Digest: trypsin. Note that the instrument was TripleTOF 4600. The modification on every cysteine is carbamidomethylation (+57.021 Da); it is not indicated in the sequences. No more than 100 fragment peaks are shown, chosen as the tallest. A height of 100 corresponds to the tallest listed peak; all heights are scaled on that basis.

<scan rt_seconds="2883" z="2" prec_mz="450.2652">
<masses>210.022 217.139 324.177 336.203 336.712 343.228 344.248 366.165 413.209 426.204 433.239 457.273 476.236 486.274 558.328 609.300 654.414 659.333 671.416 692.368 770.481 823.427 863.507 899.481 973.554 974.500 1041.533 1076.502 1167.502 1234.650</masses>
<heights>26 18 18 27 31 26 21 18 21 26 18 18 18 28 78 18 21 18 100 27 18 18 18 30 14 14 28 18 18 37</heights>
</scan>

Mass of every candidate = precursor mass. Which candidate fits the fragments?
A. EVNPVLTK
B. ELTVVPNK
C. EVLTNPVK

EVLTNPVK (C).

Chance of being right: 99%
Ions assigned: y6++ at 336.203; y3 at 343.228; y4 at 457.273; y5 at 558.328; y6 at 671.416; y7 at 770.481